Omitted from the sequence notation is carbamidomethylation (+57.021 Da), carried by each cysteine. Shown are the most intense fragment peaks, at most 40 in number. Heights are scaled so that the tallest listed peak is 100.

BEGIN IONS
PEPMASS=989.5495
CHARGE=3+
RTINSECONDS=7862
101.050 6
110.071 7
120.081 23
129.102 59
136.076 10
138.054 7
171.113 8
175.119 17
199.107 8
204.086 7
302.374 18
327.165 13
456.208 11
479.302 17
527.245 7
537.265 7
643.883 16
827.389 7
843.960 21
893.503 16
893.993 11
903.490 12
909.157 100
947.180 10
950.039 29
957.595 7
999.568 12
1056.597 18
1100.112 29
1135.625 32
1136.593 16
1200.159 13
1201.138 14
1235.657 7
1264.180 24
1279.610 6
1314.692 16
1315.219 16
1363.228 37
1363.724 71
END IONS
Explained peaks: y1 +R = 175.119 | y8 = 957.595 | y8^2+ = 479.302 | y11^2+ +TLD = 643.883 | y15^2+ = 843.960 | y16^2+ +V = 893.503 | y17^2+ +L = 950.039 | y18^2+ +V = 999.568 | y19^2+ +N = 1056.597 | y20^2+ +S = 1100.112 | y21^2+ +A = 1135.625 | y22^2+ +E = 1200.159 | y23^2+ +A = 1235.657 | y24^2+ +G = 1264.180 | y25^2+ +T = 1314.692 | y26^2+ +P = 1363.228 | y26^3+ = 909.157 | VA internal = 171.113 | PT internal = 199.107 | PTGA internal = 327.165 | PTGAE internal = 456.208 | PTGAEA internal = 527.245 | imm F = 120.081 | y16^2+ 13C = 893.993 | y26^2+ 13C = 1363.724
Hits:
  KIPTGAEASNVLVGEVDTLDRPIVAFVR	near certain
Modifications: none
Theoretical neutral mass: 2965.6237 Da
Precursor mass error: +1.0 ppm
Bond coverage: 15 of 27
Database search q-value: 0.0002
Species: Mus musculus

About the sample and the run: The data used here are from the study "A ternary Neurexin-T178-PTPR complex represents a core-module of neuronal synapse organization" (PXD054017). Organisms in this study: Mus musculus and Rattus norvegicus. Sample details: material: brain membrane fraction; treatment: none (input membranes); method: Q Exactive HF-X, HCD top25. Protease for the digest: trypsin. Peptide fragmentation: HCD.